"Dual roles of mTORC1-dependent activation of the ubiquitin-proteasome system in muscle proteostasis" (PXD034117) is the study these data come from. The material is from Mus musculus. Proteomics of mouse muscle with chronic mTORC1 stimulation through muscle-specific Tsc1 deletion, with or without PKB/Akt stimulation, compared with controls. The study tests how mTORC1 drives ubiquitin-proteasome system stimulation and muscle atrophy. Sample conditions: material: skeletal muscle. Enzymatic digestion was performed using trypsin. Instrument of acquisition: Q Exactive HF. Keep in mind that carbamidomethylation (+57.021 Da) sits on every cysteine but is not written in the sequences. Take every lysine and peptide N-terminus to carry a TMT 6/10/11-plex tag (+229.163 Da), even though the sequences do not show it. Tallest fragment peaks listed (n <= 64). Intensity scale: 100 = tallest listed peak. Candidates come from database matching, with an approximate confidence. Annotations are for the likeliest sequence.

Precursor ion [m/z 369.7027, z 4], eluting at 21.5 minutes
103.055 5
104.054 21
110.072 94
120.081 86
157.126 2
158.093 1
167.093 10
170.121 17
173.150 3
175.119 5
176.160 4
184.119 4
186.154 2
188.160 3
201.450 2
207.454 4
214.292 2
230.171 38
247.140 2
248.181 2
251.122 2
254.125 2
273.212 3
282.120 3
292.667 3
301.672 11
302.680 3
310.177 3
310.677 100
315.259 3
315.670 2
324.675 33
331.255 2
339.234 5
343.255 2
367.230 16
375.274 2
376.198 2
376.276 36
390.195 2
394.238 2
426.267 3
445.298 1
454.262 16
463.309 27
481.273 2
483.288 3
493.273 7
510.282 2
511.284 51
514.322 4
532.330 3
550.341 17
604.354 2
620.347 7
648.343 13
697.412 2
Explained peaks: y1 +K at 376.276 | y2 +S at 463.309 | y3 +S at 550.341 | y4 +F at 697.412 | b1 +H at 367.230 | b1++ at 184.119 | b2 +S at 454.262 | b3 +G at 511.284 | b4 +H at 648.343 | b4++ at 324.675 | b5++ +M at 390.195 | y2-H2O at 445.298 | y3-H2O at 532.330 | b3-H2O at 493.273 | b3-H2O++ at 247.140 | b4-H2O++ at 315.670 | a1 at 339.234 | a2 at 426.267 | a3 at 483.288 | a4 at 620.347 | internal-SGH at 282.120 | M immonium at 104.054 | H immonium at 110.072 | F immonium at 120.081 | intact tag at 230.171
First choice: HSGHMFSSK
Confidence: 0.99
Chemical formula: C59[13C]8H104N16[15N]2O17S
Monoisotopic mass: 1474.7757 Da
Share of listed intensity explained: 70%
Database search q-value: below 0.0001
From protein: AMP deaminase 1 (Ampd1, Q3V1D3)
Residues: 516-524
Precursor neutral mass: 1474.782 Da
Order taken from the database: none